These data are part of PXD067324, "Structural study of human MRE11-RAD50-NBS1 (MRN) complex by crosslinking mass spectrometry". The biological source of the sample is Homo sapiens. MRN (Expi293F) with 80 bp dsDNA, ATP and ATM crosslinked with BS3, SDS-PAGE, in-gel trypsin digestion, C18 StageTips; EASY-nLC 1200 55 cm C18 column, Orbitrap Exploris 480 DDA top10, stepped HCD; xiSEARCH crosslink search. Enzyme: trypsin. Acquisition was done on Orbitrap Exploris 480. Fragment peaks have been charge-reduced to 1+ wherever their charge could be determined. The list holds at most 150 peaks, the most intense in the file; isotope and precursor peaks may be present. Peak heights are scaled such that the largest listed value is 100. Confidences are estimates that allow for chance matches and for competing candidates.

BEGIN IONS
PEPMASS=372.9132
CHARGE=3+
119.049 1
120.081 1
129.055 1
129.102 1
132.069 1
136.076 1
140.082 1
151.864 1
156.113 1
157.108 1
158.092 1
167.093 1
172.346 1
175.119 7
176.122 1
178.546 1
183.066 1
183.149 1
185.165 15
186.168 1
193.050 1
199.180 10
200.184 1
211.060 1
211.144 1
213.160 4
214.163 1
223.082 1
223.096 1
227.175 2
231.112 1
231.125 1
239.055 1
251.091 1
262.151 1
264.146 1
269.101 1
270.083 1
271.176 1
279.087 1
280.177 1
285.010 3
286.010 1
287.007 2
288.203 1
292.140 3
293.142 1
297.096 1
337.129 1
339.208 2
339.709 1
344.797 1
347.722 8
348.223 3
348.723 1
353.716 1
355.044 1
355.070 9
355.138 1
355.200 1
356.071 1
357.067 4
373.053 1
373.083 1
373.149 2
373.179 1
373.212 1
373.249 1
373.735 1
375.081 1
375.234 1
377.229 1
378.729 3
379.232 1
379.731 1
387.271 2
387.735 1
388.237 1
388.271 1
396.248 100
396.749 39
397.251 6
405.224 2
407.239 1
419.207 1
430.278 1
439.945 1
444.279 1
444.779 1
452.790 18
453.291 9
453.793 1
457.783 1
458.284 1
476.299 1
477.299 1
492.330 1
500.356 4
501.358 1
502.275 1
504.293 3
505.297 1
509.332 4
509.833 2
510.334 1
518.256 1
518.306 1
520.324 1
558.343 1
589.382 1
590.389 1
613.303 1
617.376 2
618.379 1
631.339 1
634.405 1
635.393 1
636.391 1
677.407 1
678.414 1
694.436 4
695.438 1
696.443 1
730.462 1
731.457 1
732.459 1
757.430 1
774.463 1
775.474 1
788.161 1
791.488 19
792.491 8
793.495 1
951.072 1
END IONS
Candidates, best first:
#1 VLIPH[Carbamidomethyl]LVIR (prob. 90%)
Modifications: carbamidomethylation on H5 | Formula: C53H93N15O11 | Calculated mass: 1115.7179 Da | Precursor mass error: -0.1 ppm | Share of listed intensity explained: 87% | Bond coverage: 8 of 8 | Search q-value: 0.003 | Taxon: Homo sapiens
Fragment ions:
y6^2: 396.248
y6^2+i: 396.749
y6: 791.488
y7^2: 452.790
a2: 185.165
int(LI-CO): 199.180
y7^2+i: 453.291
y5^2: 347.722
y6+i: 792.491
y1: 175.119
y6^2+2i: 397.251
b2: 213.160
y8^2: 509.332
y5: 694.436
y4: 500.356
y5^2+i: 348.223
int(PH[Carbamidomethyl]): 292.140
int(PH[Carbamidomethyl]LV): 504.293
b5: 617.376
y8^2+i: 509.833
int(IPH[Carbamidomethyl]): 405.224
y5-NH3^2: 339.208
y3: 387.271
int(LI): 227.175
y5+i: 695.438
y1-NH3: 158.092
y6-NH3: 774.463
y7^2+2i: 453.793
y6+2i: 793.495
y2: 288.203
a2+i: 186.168
b5+i: 618.379
int(PH[Carbamidomethyl]LV)+i: 505.297
y5-NH3: 677.407
a5: 589.382
int(LI-CO)+i: 200.184
int(IP-CO): 183.149
y6-NH3^2: 387.735
y2-NH3: 271.176
y4+i: 501.358
y8^2+2i: 510.334
y5-NH3^2+i: 339.709
y5^2+2i: 348.723
int(PH[Carbamidomethyl]-CO): 264.146
y6-NH3^2+i: 388.237
int(H[Carbamidomethyl]LVI): 520.324
int(H[Carbamidomethyl]LV): 407.239
b2+i: 214.163
y7-NH3^2: 444.279
y3+i: 388.271
b6: 730.462
int(PH[Carbamidomethyl])+i: 293.142
int(IP): 211.144
a5+i: 590.389
int(LIPH[Carbamidomethyl]): 518.306
y1+i: 176.122
y5-NH3+i: 678.414
y5+2i: 696.443
y7-NH3^2+i: 444.779
y1-H2O: 157.108